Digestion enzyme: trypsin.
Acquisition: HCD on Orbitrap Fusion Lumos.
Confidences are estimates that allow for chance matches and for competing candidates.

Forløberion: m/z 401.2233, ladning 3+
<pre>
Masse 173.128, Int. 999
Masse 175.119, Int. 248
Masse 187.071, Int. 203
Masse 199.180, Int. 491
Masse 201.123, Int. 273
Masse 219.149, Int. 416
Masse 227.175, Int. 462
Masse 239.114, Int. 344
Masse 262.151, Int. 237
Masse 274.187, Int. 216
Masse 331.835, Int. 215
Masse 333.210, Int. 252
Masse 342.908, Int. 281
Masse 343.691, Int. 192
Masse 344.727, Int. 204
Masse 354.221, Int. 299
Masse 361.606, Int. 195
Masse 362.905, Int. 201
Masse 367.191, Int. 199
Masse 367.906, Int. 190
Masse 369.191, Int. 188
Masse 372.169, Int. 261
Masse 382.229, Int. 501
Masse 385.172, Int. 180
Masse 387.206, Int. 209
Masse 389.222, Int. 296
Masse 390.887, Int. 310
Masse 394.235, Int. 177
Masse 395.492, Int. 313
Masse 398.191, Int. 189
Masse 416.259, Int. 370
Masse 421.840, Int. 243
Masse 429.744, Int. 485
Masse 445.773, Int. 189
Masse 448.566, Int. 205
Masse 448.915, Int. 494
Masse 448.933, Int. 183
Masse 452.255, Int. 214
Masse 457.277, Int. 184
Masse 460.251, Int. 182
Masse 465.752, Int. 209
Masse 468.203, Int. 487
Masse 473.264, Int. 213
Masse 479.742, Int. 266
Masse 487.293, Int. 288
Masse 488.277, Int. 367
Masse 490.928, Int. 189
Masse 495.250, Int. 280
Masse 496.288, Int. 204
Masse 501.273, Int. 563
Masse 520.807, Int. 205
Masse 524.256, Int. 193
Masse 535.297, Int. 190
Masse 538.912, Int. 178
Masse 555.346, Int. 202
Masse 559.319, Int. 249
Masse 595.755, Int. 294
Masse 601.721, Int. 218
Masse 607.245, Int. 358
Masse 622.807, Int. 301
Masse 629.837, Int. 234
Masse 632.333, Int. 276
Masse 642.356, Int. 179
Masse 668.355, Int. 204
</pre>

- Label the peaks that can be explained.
  175.119 [y1], 274.187 [y2], 460.251 [y4], 559.319 [y5], 465.752 [y7 2+], 501.273 [y8 2+], 201.123 [b2], 173.128 [a2]

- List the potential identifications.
  TVAEK(gg)VDAVR
Estimated confidence: very strong, 98%
Not ruled out: none

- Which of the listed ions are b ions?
  b2.